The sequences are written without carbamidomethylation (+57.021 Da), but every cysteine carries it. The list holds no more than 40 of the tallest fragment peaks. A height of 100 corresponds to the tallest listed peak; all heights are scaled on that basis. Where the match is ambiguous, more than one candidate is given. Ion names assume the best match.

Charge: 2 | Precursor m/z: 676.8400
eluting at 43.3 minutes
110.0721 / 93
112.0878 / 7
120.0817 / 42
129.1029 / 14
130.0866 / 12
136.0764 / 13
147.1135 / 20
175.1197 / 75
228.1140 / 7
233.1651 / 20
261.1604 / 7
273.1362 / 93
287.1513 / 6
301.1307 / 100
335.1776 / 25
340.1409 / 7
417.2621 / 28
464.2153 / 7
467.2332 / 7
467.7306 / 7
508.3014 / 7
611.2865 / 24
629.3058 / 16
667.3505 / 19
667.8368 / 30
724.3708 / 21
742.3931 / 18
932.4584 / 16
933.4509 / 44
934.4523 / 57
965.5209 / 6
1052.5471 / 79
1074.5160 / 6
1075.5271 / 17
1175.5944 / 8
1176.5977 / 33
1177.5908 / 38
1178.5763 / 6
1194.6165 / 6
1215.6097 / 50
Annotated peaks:
* 147.1135 = y1 +K
* 335.1776 = y3 +GM
* 464.2153 = y4 +E
* 611.2865 = y5 +F
* 724.3708 = y6 +L
* 965.5209 = y8 +LQ
* 1052.5471 = y9 +S
* 1215.6097 = y10 +Y
* 301.1307 = b2 +HY
* 629.3058 = b5 +SLQ
* 742.3931 = b6 +L
* 1075.5271 = b9 +FEG
* 129.1029 = y1-H2O
* 130.0866 = y1-NH3
* 273.1362 = a2
* 667.8368 = precursor-H2O²⁺
* 233.1651 = internal-LF-CO
* 261.1604 = internal-LF
* 110.0721 = imm. H
* 120.0817 = imm. F
* 136.0764 = imm. Y
Possible peptides: {"HYSLQLFEGMK": "99%"}
Mods: none
Formula: C62H93N15O17S
Explained intensity: 65%
Backbone bonds with an ion: 9 of 10

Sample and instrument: The material is from Homo sapiens. Ion dissociation was performed by HCD.